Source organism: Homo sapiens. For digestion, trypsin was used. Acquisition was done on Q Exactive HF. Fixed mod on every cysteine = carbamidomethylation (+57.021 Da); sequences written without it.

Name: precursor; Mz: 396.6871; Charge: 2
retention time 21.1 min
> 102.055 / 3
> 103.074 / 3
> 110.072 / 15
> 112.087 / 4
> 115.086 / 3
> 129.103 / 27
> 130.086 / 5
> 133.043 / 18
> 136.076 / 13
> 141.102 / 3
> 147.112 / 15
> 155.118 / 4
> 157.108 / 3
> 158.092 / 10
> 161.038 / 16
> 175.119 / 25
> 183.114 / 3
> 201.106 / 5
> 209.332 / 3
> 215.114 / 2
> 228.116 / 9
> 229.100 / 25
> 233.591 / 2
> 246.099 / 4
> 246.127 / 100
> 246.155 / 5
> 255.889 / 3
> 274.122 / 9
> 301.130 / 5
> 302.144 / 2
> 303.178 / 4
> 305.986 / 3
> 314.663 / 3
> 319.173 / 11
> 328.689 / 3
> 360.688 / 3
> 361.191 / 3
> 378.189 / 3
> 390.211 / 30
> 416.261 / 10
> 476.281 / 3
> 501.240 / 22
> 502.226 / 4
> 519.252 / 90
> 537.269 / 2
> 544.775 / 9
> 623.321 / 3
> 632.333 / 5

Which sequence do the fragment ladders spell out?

The precursor at m/z 396.6871 with charge 2+ has a neutral mass of 791.360 Da.

y ladder as read from the C-terminus, with water plus a proton (19.018) as the base:
y1 175.119: +156.101 = R
y3 319.173: +144.054 = a gap, perhaps G + S
y4 390.211: +71.038 = A
y5 519.252: +129.041 = E
y6 632.333: +113.081 = L/I
Mass difference, last y ion to MH+: 160.03 = C(+57.02)

The steps fix CLEA<gap 144.054>R, where a mass stands for residues that they leave open. Mass does not tell L from I, so L stands for either.

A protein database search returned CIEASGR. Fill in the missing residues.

Gap 144.054 -> SG (144.053)
Total: 791.360 Da calculated, 791.360 Da from the precursor.

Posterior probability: 99%
Fragment matches:
102.055  immonium E
112.087  immonium R-NH3
133.043  a1
157.108  y1-H2O
158.092  y1-NH3
175.119  y1
215.114  y2-NH3
246.127  a2
274.122  b2
302.144  y3-NH3
319.173  y3
390.211  y4
501.240  y5-H2O
502.226  y5-NH3
519.252  y5
632.333  y6